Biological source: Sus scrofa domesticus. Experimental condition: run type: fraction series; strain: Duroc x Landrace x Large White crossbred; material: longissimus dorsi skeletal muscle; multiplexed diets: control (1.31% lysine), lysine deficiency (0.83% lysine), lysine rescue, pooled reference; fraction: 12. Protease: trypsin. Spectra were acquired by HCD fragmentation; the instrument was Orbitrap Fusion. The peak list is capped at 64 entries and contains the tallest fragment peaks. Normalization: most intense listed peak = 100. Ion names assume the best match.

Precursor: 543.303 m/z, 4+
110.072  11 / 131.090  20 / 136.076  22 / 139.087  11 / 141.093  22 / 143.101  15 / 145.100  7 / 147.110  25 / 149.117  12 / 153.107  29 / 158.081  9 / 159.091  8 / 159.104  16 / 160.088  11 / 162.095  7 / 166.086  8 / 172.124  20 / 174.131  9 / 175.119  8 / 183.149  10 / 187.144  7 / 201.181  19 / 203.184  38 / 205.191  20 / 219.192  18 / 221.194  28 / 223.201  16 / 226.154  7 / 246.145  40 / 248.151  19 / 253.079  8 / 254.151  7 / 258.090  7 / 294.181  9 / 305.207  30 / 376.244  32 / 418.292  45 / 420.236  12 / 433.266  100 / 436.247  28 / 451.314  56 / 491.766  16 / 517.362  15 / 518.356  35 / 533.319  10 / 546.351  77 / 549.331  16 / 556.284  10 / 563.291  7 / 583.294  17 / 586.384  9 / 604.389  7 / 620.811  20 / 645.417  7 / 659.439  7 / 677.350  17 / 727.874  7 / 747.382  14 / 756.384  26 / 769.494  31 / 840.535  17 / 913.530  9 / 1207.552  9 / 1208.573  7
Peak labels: 451.31 = y1 +K(itraq8); 491.77 = y5²⁺; 556.28 = y6²⁺ +E; 620.81 = y7²⁺ +E; 677.35 = y8²⁺ +L; 727.87 = y9²⁺ +T; 756.38 = y10²⁺ +G; 376.24 = b1 +(itraq8)-A; 433.27 = b2 +G; 546.35 = b3 +L; 659.44 = b4 +L; 747.38 = y10-H2O²⁺; 518.36 = a3
ID: (itraq8)-AGLLGTLEEMRDEK(itraq8) - 99%
Calculated monoisotopic mass: 2169.1925 Da; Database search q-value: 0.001; Precursor neutral mass: 2169.183 Da; Order not fixed by the main ion series: M10-E13